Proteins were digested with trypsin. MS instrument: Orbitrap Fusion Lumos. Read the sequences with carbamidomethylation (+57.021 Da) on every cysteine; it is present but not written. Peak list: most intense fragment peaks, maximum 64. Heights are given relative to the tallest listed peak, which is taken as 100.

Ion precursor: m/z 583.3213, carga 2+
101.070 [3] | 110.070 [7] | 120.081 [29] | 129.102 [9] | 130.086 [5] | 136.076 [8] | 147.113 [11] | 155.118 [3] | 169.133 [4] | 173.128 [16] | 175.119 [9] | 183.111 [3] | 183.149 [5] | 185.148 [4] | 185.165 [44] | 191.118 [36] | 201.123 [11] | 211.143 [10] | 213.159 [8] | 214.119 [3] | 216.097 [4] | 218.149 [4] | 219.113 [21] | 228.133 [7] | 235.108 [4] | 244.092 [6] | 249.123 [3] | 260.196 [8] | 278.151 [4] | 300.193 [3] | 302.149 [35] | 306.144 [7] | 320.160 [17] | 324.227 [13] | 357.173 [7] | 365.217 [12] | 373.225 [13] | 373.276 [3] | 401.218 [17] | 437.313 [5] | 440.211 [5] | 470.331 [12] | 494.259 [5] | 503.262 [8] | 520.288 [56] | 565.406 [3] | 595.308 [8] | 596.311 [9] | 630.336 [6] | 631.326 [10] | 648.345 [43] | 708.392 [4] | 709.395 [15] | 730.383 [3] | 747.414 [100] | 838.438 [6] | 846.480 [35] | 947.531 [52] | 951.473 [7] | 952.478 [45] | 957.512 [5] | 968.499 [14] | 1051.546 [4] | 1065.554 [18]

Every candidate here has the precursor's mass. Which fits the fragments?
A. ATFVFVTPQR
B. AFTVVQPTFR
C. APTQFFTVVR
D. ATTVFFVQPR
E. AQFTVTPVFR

Choice B (AFTVVQPTFR). b and y ions with a match: 4 for A, 8 for B, 1 for C, 1 for D and 2 for E.

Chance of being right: 0.99
Peak identities: 101.070: Imm-Q; 120.081: Imm-F; 173.128: int TV-CO; 175.119: y1; 183.111: int TV-H2O; 191.118: a2; 201.123: int TV; 219.113: b2; 228.133: int VQ; 249.123: int FT; 300.193: int TVV; 302.149: b3-H2O; 320.160: b3; 401.218: b4-H2O; 503.262: y4-NH3; 520.288: y4; 630.336: y5-H2O; 631.326: y5-NH3; 648.345: y5; 730.383: y6-NH3; 747.414: y6; 846.480: y7; 947.531: y8